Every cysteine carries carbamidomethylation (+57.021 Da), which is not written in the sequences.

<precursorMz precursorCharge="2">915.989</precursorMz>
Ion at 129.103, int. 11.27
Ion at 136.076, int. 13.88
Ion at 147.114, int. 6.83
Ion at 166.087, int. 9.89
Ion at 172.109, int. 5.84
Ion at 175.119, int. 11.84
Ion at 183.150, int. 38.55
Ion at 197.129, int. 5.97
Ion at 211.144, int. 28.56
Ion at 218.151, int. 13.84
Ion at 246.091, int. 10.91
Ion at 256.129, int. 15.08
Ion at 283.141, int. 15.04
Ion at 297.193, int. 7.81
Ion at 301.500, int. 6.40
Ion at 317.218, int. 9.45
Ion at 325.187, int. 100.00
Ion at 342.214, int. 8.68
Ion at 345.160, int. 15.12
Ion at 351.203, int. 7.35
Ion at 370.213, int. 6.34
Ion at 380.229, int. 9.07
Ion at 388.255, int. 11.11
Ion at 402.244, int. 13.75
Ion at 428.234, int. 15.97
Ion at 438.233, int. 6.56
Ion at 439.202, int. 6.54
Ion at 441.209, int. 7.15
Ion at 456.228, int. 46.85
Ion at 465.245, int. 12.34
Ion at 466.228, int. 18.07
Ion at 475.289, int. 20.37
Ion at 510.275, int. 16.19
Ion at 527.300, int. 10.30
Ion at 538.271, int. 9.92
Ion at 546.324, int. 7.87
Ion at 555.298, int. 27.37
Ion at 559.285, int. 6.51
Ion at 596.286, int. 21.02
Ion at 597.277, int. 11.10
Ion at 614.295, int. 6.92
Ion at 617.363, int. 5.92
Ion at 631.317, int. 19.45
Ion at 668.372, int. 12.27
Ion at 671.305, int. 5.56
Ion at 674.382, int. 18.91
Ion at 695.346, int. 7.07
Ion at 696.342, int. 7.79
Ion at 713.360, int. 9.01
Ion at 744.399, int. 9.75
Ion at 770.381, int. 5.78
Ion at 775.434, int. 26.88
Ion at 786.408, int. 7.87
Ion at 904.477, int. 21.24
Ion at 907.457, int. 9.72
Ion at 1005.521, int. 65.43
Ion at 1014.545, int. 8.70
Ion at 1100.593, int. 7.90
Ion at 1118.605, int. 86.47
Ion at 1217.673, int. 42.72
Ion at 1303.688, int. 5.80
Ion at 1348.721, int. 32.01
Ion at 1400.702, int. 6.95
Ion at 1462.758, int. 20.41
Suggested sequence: SAPLNMVITETGAASAVAK
ID confidence: near certain, 99%
Modified residues: none | Molecular formula: C78H135N21O27S | Backbone bonds with an ion: 16 of 18 | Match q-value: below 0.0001 | Protein: Glyceraldehyde-3-phosphate dehydrogenase (OGH68_33080, A0ABY6IJC7) | Protein positions: 337-355 | Species: Streptomyces peucetius | Measured neutral mass: 1829.963 Da
Fragment matches: 129.103 (y1-H2O+); 147.114 (y1+); 183.150 (internal PL-CO); 211.144 (internal PL); 218.151 (y2+); 246.091 (internal NM); 256.129 (b3+); 317.218 (y3+); 325.187 (internal PLN); 345.160 (internal NMV); 351.203 (b4-H2O+); 388.255 (y4+); 456.228 (internal PLNM); 465.245 (b5-H2O+); 466.228 (b5-NH3+); 475.289 (y5+); 546.324 (y6+); 555.298 (internal PLNMV); 596.286 (b6-H2O+); 597.277 (b6-NH3+); 614.295 (b6+); 617.363 (y7+); 674.382 (y8+); 695.346 (b7-H2O+); 696.342 (b7-NH3+); 713.360 (b7+); 775.434 (y9+); 904.477 (y10+); 1005.521 (y11+); 1100.593 (y12-H2O+); 1118.605 (y12+); 1217.673 (y13+); 1348.721 (y14+); 1462.758 (y15+)

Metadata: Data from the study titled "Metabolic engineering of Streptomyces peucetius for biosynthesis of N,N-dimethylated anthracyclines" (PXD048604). The sample is from Streptomyces peucetius subsp. caesius. Digestion was done with trypsin. Instrument: Q Exactive HF, HCD.